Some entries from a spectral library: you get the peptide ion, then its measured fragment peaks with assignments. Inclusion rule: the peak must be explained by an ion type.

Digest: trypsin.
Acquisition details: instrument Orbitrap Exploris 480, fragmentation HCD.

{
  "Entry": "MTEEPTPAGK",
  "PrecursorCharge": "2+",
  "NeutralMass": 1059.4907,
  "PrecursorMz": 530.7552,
  "moz": [102.056, 104.053, 129.103, 147.114, 171.114, 186.125, 199.109, 203.103, 204.135, 205.102, 213.089, 215.086, 231.098, 233.097, 241.084, 259.094, 275.174, 285.667, 344.129, 354.216, 360.140, 362.140, 367.199, 372.226, 455.264, 456.231, 463.190, 473.170, 473.275, 491.188, 521.753, 552.315, 570.328, 681.360, 699.369, 810.408, 828.413, 911.458, 929.465],
  "height": [7, 58, 23, 8, 4, 5, 6, 10, 15, 48, 10, 24, 19, 35, 7, 10, 3, 7, 21, 6, 11, 9, 6, 85, 3, 4, 4, 6, 7, 4, 5, 10, 100, 25, 25, 14, 60, 6, 51],
  "ion": ["imm E", "imm M", "y1-H2O", "y1", "PT-CO internal", "y2-H2O", "PT internal", "TE-CO internal", "y2", "a2", "TE-H2O internal", "b2-H2O", "TE internal", "b2", "EE-H2O internal", "EE internal", "y3", "y6++", "b3-H2O", "y4-H2O", "TEE internal", "b3", "PTPA internal", "y4", "y5-H2O", "y9-H2O++", "a4", "b4-H2O", "y5", "b4", "prec-H2O++", "y6-H2O", "y6", "y7-H2O", "y7", "y8-H2O", "y8", "y9-H2O", "y9"]
}
How sure: near certain, 99%

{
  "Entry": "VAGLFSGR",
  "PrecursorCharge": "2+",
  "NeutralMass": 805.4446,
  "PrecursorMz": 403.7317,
  "moz": [112.086, 120.081, 143.119, 158.093, 171.114, 175.120, 215.114, 228.136, 232.142, 235.108, 242.152, 302.147, 318.181, 319.174, 448.232, 449.216, 466.243, 579.328, 618.337, 619.325, 636.349, 689.380, 690.365, 707.387],
  "height": [1, 4, 46, 2, 28, 10, 2, 16, 2, 1, 2, 3, 1, 10, 1, 4, 42, 9, 1, 2, 100, 1, 1, 60],
  "ion": ["imm R-NH3", "imm F", "a2", "y1-NH3", "b2", "y1", "y2-NH3", "b3", "y2", "FS internal", "AGL internal", "y3-NH3", "GLF internal", "y3", "y4-H2O", "y4-NH3", "y4", "y5", "y6-H2O", "y6-NH3", "y6", "y7-H2O", "y7-NH3", "y7"]
}
How sure: near certain, 99%

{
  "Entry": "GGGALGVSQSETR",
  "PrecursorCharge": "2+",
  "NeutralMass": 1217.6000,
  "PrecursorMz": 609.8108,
  "moz": [157.136, 171.114, 172.073, 175.120, 185.131, 186.090, 215.115, 242.152, 243.110, 276.169, 328.200, 354.176, 356.195, 385.221, 395.208, 405.213, 413.214, 484.290, 488.760, 492.244, 494.276, 512.283, 600.808, 620.303, 689.326, 690.311, 707.336, 806.405, 845.420, 846.403, 863.427, 976.513],
  "height": [2, 1, 13, 3, 1, 2, 19, 1, 31, 6, 19, 1, 7, 5, 2, 2, 5, 5, 3, 7, 5, 2, 3, 8, 2, 2, 59, 19, 2, 3, 100, 25],
  "ion": ["AL-CO internal", "LG internal", "b3", "y1", "AL internal", "GGA internal", "a4", "GAL internal", "b4", "y2", "a5", "y6++", "b5", "a6", "b6-H2O", "y3", "b6", "a7", "y9++", "y4", "b7-H2O", "b7", "prec-H2O++", "y5", "y6-H2O", "y6-NH3", "y6", "y7", "y8-H2O", "y8-NH3", "y8", "y9"]
}
How sure: near certain, 99%